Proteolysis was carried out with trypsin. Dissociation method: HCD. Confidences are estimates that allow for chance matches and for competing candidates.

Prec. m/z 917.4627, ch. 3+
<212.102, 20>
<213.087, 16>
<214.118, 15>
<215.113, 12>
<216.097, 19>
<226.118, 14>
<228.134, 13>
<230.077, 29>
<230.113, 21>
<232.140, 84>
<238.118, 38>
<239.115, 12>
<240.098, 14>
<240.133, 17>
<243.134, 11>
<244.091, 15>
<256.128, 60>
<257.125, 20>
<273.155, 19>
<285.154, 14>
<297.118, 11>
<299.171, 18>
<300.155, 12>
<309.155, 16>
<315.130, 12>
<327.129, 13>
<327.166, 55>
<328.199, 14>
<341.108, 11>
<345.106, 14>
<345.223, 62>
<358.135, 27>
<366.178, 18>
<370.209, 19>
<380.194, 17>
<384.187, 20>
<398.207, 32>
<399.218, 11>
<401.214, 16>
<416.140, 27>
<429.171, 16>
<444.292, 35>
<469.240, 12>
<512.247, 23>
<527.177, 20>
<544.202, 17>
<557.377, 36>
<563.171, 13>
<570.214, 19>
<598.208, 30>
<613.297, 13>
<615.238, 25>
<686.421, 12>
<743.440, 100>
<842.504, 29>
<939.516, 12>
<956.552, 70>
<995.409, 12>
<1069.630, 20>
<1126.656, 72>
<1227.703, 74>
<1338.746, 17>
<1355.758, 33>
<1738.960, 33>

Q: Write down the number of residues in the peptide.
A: The peptide is 28 residues long.

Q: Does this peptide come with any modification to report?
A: None to report.

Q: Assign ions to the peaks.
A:
mz,ion
212.102,internal QT-H2O
214.118,internal NV
215.113,y2-NH3
216.097,internal SQ
228.134,internal LN
230.077,internal DN
230.113,internal QT
232.140,y2
238.118,internal APS-H2O
240.133,internal AAP
243.134,internal EL
244.091,internal DQ
256.128,internal APS
257.125,internal QQ
285.154,internal GLN
300.155,internal GEL
315.130,internal DQA
327.166,internal APSA
328.199,y3-NH3
345.106,internal DND
345.223,y3
358.135,internal NDQ
384.187,internal QAPS
416.140,b4
429.171,internal NDQA
444.292,y4
512.247,internal PASQQ
527.177,b5-NH3
544.202,b5
557.377,y5
598.208,b6-NH3
613.297,internal PASQQT
615.238,b6
686.421,y6
743.440,y7
842.504,y8
939.516,y9-NH3
956.552,y9
995.409,b11-NH3
1069.630,y10
1126.656,y11
1227.703,y12
1338.746,y13-NH3
1355.758,y13
1738.960,y17

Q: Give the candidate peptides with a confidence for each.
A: ADNDQAPSAAAPASQQTGLNVGELVIGR, 99%

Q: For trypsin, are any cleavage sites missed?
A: None were missed.

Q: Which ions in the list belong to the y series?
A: y2, y3, y4, y5, y6, y7, y8, y9, y10, y11, y12, y13 and y17.

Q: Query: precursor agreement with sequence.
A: The calculated m/z comes out at 917.4616, for an error of +1.2 ppm.

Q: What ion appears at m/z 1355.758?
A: m/z 1355.758 is due to y13, that is, the last 13 residues (QTGLNVGELVIGR), charge 1+.